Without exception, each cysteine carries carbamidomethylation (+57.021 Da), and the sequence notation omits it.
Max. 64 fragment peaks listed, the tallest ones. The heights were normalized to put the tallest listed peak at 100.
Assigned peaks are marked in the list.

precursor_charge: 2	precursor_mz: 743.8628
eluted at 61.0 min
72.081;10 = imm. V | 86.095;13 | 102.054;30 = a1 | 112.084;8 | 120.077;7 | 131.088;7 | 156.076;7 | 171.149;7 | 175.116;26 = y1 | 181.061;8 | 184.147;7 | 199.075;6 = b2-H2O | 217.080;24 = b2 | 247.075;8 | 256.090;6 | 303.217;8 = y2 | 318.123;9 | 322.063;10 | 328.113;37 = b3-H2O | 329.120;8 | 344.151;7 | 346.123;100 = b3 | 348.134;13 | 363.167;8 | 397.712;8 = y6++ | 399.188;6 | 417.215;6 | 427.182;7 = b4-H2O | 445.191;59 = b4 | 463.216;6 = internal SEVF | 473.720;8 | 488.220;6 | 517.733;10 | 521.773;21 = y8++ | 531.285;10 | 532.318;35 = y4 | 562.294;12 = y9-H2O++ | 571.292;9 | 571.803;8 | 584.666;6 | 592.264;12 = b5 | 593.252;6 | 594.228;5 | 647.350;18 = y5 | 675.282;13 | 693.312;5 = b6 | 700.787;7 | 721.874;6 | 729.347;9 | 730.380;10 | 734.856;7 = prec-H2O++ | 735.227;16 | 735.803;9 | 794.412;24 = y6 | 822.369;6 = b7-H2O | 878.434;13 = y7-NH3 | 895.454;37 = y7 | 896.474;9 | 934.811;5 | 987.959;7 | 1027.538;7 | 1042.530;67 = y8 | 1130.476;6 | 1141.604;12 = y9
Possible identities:
* [+27.9949]-TSEVFTFDTQKR	0.65
* TS[+27.9949]EVFTFDTQKR	0.20
These differ only in where the modification sits.

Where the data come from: Sample species: Haloferax mediterranei ATCC 33500. The study characterises the membrane proteome of the haloarchaeon Haloferax mediterranei grown anaerobically with nitrate (denitrifying conditions). Membranes were solubilised with Triton X-100 into micelles, which were enriched for denitrification enzymes by two anion-exchange chromatography steps, and the crude extract and eluates were analysed by LC-MS/MS. Recorded for this sample: strain: R-4 (ATCC 33500); material: membrane fraction (detergent micelles); genotype: wild type; treatment: anaerobic with 50 mM nitrate (denitrifying); time: 6 days anaerobic incubation; medium: 20% salt water with 0.5% yeast extract; extract: Triton X-100 solubilised membrane proteins; method: reversed-phase peptide LC, positive ESI QTOF, Auto MS/MS. The digesting enzyme was trypsin. Acquired with CID fragmentation.